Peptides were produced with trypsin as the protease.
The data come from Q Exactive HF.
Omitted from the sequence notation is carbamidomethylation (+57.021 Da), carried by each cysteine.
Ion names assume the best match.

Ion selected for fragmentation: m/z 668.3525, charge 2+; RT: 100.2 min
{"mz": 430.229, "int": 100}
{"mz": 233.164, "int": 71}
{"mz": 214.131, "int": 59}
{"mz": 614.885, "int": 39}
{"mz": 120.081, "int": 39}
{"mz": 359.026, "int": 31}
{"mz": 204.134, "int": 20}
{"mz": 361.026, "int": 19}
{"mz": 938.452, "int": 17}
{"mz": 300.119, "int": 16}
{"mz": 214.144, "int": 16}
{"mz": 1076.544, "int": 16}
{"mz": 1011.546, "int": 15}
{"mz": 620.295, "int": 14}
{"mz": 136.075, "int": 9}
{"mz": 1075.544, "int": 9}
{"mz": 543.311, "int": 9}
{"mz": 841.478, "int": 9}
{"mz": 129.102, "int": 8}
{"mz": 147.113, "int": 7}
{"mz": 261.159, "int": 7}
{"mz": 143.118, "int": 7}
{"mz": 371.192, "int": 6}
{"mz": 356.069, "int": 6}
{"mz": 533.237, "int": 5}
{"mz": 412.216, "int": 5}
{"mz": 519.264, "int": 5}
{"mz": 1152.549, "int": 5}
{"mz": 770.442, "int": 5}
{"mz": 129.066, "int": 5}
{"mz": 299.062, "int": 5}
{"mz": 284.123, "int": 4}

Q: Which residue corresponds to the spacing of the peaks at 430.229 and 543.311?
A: Taking the difference yields 113.082, in agreement with leucine or isoleucine (L/I), residue mass 113.084.

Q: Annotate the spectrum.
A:
y1+ +K	147.113
y2+ +G	204.134
y4+ +PE	430.229
y5+ +L	543.311
y7+ +NL	770.442
y8+ +A	841.478
y10+ +SM(+15.99)	1075.544
b2+ +FI	261.159
y1-H2O+	129.102
y4-H2O+	412.216
y10-CH4SO+	1011.546
a2+	233.164
PEG internal	284.123
Imm-F	120.081

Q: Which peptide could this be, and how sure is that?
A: FISM(+15.99)ANLLPEGK
Probability correct: 0.99

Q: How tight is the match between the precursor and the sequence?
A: Error in ppm: 0.0 (calculated m/z 668.3525).

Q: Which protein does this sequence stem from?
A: Iron-sulfur cluster carrier protein (NAMH_0347, B9L812, Nautilia profundicola), residues 168 to 179.

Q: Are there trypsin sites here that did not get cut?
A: It has none.